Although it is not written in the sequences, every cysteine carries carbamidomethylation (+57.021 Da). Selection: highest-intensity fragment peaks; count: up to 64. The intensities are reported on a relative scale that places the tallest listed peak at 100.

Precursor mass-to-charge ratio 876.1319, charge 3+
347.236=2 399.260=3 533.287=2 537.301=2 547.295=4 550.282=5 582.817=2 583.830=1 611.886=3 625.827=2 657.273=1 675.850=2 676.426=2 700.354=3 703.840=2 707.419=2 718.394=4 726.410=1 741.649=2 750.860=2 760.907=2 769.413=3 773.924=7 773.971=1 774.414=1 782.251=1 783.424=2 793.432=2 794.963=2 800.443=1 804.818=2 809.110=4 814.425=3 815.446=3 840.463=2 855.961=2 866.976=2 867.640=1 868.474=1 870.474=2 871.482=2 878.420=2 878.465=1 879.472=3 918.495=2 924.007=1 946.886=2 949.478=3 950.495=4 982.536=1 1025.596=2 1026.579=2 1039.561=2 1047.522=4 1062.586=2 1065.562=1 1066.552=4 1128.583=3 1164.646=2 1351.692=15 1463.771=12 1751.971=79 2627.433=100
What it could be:
1. ASSLAARPSSHVGEITIASGALSCKR (90%)
Modified residues: only the fixed ones
Elemental formula: C109H188N36O37S
Theoretical neutral mass: 2625.3657 Da
Matched intensity: 13%
Backbone bonds with an ion: 9 of 25
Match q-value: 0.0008
Neutral mass: 2625.374 Da
Interpreted peaks: 533.287 (b(11)++), 550.282 (y(4)), 582.817 (b(12)++), 675.850 (b(14)++), 773.924 (b(16)-H2O++), 774.414 (y(7)-NH3), 870.474 (p-NH3+++), 878.465 (y(8)), 918.495 (b(19)++), 982.536 (b(21)++), 1062.586 (y(10)), 1065.562 (b(11)), 1164.646 (b(12)), 1463.771 (b(15))

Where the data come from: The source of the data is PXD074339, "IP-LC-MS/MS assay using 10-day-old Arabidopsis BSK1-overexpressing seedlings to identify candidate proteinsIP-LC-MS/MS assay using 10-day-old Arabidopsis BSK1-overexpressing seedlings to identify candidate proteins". Sample species: Arabidopsis thaliana. Sample conditions: material: seedlings; time: 10 days; extract: anti-GFP immunoprecipitation. Proteolytic enzyme: trypsin. Fragmentation was carried out by CID, with timsTOF Pro as the instrument.